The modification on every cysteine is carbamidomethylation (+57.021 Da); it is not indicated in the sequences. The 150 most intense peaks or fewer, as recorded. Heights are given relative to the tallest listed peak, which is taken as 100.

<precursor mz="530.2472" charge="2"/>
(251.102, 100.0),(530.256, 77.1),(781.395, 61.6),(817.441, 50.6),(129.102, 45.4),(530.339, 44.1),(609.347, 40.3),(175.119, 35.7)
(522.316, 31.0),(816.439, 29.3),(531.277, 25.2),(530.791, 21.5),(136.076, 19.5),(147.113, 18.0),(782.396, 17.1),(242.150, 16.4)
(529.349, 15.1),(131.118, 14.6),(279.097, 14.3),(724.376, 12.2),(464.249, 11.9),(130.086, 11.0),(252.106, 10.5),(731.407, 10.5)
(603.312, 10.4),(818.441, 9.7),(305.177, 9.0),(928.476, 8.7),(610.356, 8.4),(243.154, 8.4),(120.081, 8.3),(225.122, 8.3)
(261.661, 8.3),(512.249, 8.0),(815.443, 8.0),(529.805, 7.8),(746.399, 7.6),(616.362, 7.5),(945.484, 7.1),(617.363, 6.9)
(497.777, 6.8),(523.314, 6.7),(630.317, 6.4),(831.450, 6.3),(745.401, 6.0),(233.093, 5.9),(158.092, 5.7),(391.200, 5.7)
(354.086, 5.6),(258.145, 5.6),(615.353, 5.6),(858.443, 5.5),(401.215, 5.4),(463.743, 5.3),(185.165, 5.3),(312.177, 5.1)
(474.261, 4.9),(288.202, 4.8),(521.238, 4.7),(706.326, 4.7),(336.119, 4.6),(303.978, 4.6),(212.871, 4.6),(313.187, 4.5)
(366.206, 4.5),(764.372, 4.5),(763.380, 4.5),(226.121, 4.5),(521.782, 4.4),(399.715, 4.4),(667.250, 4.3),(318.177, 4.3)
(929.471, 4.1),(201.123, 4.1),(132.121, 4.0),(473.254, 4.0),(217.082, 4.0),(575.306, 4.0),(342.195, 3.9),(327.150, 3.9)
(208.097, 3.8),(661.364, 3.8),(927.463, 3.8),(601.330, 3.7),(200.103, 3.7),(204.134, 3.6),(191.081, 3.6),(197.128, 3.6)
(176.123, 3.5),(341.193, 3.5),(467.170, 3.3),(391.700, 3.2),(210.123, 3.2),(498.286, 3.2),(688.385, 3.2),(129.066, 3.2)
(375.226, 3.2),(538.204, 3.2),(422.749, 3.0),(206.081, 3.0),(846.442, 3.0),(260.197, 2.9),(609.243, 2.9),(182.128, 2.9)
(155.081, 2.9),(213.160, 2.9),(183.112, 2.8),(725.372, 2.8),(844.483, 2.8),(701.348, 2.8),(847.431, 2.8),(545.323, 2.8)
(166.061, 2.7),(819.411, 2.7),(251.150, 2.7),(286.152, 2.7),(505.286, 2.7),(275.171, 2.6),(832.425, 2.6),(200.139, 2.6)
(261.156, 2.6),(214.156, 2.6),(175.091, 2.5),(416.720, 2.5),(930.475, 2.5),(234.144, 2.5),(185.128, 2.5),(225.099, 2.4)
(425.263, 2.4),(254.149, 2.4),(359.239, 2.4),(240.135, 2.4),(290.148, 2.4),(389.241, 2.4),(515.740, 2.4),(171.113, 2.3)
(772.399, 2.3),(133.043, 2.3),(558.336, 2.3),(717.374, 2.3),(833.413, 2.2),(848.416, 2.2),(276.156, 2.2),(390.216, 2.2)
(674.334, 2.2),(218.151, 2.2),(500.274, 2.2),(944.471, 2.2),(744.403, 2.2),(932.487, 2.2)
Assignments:
| m/z | ion |
|---|---|
| 175.119 | y1 +R |
| 312.177 | y2 +H |
| 425.263 | y3 +L |
| 522.316 | y4 +P |
| 261.661 | y4 2+ |
| 609.347 | y5 +S |
| 305.177 | y5 2+ |
| 724.376 | y6 +N[+0.9840] |
| 781.395 | y7 +G |
| 391.200 | y7 2+ |
| 279.097 | b2 +DY |
| 336.119 | b3 +G |
| 158.092 | y1-NH3 |
| 505.286 | y4-NH3 |
| 763.380 | y7-H2O |
| 764.372 | y7-NH3 |
| 251.102 | a2 |
| 521.238 | parent-H2O 2+ |
| 251.150 | int LH |
| 136.076 | immonium Y |
| 176.123 | y1 iso1 |
| 252.106 | a2 iso1 |
| 391.700 | y7 2+ iso1 |
| 610.356 | y5 iso1 |
| 725.372 | y6 iso1 |
| 782.396 | y7 iso1 |
Best match: DYGN[+0.9840]SPLHR (99%)
Modifications: deamidation on N4; Formula: C45H66N14O16; Monoisotopic mass: 1058.4781 Da; Bond coverage: 7 of 8; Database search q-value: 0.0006; Protein: Polypyrimidine tract-binding protein 1 (PTBP1, P26599); Position in protein: 455-463

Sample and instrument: This one is from Homo sapiens. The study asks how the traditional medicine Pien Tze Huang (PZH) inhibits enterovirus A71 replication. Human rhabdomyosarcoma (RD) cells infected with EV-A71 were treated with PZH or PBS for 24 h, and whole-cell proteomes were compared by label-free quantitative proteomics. Conditions of this sample: strain: RD cell line; EV-A71 strain H; material: cells; medium: DMEM with 2% FBS; treatment: EV-A71 infection + Pien Tze Huang; dose: 20 µg/mL Pien Tze Huang; MOI 0.01; time: 24 h. Digestion enzyme: trypsin. Instrument: Q Exactive HF (fragmentation by HCD).